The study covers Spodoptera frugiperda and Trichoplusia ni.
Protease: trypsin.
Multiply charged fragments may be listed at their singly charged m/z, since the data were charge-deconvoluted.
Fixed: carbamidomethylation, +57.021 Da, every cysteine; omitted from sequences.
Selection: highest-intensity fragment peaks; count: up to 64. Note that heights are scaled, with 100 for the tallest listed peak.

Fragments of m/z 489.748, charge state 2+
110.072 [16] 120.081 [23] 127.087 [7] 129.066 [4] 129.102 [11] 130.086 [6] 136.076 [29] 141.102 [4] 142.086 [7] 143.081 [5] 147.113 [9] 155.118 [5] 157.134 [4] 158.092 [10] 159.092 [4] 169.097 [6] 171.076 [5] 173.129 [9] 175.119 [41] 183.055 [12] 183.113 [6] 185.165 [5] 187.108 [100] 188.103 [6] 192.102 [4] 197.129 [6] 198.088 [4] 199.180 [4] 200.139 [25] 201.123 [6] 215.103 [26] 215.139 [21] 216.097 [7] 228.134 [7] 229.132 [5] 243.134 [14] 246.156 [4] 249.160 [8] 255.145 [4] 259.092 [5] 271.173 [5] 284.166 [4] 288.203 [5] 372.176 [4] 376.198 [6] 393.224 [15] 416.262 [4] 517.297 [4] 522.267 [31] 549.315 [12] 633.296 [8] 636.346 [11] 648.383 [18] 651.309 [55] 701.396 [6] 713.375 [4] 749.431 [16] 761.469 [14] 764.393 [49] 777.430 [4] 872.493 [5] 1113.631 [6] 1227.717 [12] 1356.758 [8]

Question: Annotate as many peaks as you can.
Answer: 175.119 -> y1+ +R; 246.156 -> y2+ +A; 393.224 -> y3+ +F; 522.267 -> y4+ +E; 651.309 -> y5+ +E; 764.393 -> y6+ +I; 215.103 -> b2+ +DV; 158.092 -> y1-NH3+; 229.132 -> y2-NH3+; 376.198 -> y3-NH3+; 633.296 -> y5-H2O+; 187.108 -> a2+; 215.139 -> int IE-CO; 243.134 -> int IE; 259.092 -> int EE; 372.176 -> int IEE; 120.081 -> Imm-F

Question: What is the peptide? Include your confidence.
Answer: DVIEEFAR
Reliability: 85%
Close rivals: DVLEEFAR (15%)
Leucine and isoleucine cannot be told apart here.

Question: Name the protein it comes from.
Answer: SFRICE_000371 (SFRICE_000371, A0A2H1WGN7, Spodoptera frugiperda), residues 881 to 888 (shared; other genes: 2).

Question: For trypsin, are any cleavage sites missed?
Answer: There are none.

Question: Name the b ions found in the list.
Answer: b2.

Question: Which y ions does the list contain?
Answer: y1, y2, y3, y4, y5 and y6.